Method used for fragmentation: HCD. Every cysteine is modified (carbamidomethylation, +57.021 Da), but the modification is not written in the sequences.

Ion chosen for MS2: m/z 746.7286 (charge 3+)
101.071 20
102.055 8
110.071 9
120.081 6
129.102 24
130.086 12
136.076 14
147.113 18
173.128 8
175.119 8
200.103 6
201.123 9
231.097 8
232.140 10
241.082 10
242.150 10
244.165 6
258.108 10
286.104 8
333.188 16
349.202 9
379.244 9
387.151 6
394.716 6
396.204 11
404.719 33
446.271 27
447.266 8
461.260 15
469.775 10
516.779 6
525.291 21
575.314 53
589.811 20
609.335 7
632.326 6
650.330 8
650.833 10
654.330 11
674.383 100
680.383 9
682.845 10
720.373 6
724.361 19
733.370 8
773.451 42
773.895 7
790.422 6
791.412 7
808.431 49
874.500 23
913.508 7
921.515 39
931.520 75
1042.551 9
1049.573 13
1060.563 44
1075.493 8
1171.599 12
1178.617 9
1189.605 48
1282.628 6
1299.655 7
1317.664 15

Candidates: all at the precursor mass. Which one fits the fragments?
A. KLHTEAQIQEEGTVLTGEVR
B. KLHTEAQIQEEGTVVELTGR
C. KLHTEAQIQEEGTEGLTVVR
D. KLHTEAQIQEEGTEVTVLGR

B, sequence KLHTEAQIQEEGTVVELTGR.

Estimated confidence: 0.99
Peak identities:
101.071,imm. Q
102.055,imm. E
110.071,imm. H
173.128,int. TV-CO
175.119,y1
200.103,int. AQ
201.123,int. TV
231.097,int. TE
232.140,y2
242.150,int. QI
258.108,int. QE
333.188,y3
379.244,b3
387.151,int. QEE
396.204,b7-NH3(2+)
404.719,b7(2+)
446.271,y4
461.260,b8(2+)
516.779,b9-NH3(2+)
525.291,b9(2+)
575.314,y5
589.811,b10(2+)
609.335,b5
650.330,y12-H2O(2+)
650.833,y12-H2O(2+)+i
654.330,b11(2+)
674.383,y6
682.845,b12(2+)
724.361,b13-H2O(2+)
733.370,b13(2+)
773.451,y7
773.895,b14-H2O(2+)
790.422,b7-H2O
791.412,b7-NH3
808.431,b7
874.500,y8
913.508,y9-H2O
921.515,b8
931.520,y9
1042.551,y10-H2O
1049.573,b9
1060.563,y10
1171.599,y11-H2O
1178.617,b10
1189.605,y11
1299.655,y12-H2O
1317.664,y12